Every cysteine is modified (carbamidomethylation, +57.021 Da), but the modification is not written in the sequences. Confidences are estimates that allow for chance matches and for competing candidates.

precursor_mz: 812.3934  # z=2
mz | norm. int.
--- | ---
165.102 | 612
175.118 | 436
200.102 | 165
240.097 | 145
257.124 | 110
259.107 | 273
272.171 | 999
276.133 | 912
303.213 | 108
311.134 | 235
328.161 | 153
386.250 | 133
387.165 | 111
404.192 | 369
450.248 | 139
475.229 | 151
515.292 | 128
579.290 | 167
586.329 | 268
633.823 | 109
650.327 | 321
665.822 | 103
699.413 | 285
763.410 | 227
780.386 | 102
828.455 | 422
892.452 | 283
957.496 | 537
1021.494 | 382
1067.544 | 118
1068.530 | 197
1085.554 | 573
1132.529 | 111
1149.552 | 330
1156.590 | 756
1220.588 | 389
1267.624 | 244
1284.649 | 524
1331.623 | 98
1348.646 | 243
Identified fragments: y1 (175.118), int. QA (200.102), int. QQ (257.124), b2-NH3 (259.107), b2 (276.133), y2 (303.213), int. QQA (328.161), y3-CH4SO (386.250), b3-NH3 (387.165), b3 (404.192), y3 (450.248), b4 (475.229), y4-CH4SO (515.292), y4 (579.290), y5-CH4SO (586.329), y5 (650.327), y11-H2O^2 (665.822), y6-CH4SO (699.413), y6 (763.410), p-CH4SO^2 (780.386), y7-CH4SO (828.455), y7 (892.452), y8-CH4SO (957.496), y8 (1021.494), y9-CH4SO (1085.554), y9-NH3 (1132.529), y9 (1149.552), y10-CH4SO (1156.590), y10 (1220.588), y11-CH4SO (1284.649), y11-NH3 (1331.623), y11 (1348.646)
Best match: FQQAQEELAEM[+15.9949]KR
Posterior probability: 99%
PTMs: oxidation on M11 | Molecular formula: C68H110N20O24S | Theoretical neutral mass: 1622.7723 Da | Mass error: -0.0 ppm | Explained intensity: 78% | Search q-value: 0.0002 | Organism: Homo sapiens | Order taken from the database: F1-Q2

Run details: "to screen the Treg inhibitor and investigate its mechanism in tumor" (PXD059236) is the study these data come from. The sample under study is from Homo sapiens. enzyme=trypsin. Fragmentation was carried out by HCD, with Orbitrap Fusion Lumos as the instrument.